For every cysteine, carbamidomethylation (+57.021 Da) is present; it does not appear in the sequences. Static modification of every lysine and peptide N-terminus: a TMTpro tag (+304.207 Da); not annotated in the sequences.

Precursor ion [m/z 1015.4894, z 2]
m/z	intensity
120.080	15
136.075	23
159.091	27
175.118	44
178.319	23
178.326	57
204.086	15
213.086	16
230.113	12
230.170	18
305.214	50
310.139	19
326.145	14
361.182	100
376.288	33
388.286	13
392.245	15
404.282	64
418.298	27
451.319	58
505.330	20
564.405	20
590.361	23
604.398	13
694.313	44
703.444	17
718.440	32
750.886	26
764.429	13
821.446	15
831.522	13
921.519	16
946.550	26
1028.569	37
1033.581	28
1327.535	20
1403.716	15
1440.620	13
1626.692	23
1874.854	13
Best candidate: VWLWTACDFADGER (very likely)
Modified residues: only the fixed ones | Matched intensity: 44% | Bonds covered: 6 of 13 | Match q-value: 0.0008 | Precursor neutral mass: 2028.964 Da | Order taken from the database: W4-D8, F9-D11, G12-E13
Peak assignments:
immonium F: 120.080
immonium W: 159.091
y1: 175.118
cleaved tag: 305.214
y3: 361.182
a1: 376.288
b1: 404.282
b2: 590.361
y6: 694.313
b3: 703.444
y11: 1327.535
y12: 1440.620
y13: 1626.692

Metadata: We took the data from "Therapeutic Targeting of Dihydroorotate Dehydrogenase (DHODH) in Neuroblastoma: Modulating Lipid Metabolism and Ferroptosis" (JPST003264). In terms of species, the sample is from Homo sapiens. Conditions of this sample: strain: SK-N-BE(2)C; material: cells; medium: DMEM with 10% fetal bovine serum; mixed conditions: Regorafenib vs DMSO vehicle, DHODH shRNA knockdown vs LacZ control; fraction: fraction 7. Proteins were digested with trypsin. The spectra come from Orbitrap Fusion Lumos, and fragmentation was by HCD.